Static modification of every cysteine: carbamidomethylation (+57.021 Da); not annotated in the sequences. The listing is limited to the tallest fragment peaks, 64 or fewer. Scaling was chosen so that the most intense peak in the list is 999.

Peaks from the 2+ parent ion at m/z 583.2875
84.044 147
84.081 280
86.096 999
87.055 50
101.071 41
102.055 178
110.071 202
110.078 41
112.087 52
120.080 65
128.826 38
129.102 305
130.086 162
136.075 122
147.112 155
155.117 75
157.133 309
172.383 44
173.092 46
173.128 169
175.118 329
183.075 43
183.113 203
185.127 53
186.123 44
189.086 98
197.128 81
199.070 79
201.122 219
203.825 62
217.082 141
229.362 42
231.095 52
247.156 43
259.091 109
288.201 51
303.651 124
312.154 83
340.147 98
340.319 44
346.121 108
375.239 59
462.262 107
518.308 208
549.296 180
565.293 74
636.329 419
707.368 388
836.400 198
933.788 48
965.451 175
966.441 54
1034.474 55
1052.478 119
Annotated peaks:
- immonium E-H2O, 84.044
- immonium L/I, 86.096
- immonium E, 102.055
- immonium R-NH3, 112.087
- a2+, 173.128
- y1+, 175.118
- b2-H2O+, 183.113
- int(SE-CO), 189.086
- int(SE-H2O), 199.070
- b2+, 201.122
- int(SE), 217.082
- int(EE-CO), 231.095
- int(EE), 259.091
- y2+, 288.201
- b3-H2O+, 312.154
- int(SEE), 346.121
- y3+, 375.239
- y4+, 462.262
- y5+, 549.296
- y6+, 636.329
- y7+, 707.368
- y8+, 836.400
- y9+, 965.451
- y10-H2O+, 1034.474
- y10+, 1052.478
Assignment: LSEEASSSSIR
ID confidence: confident, 99%
Modifications: none | Elemental formula: C46H80N14O21 | Error: -1.5 ppm | Share of listed intensity explained: 62% | Backbone bonds with an ion: 10 of 10 | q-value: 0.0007 | Protein: MICOS complex subunit MIC60 (IMMT, Q16891) | Organism: Homo sapiens | Termini: one end was not made by the enzyme | Order not fixed by the main ion series: none

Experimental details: The study's record names Caenorhabditis elegans and Homo sapiens. For digestion, trypsin was used. Fragmentation: HCD; instrument: Q Exactive HF.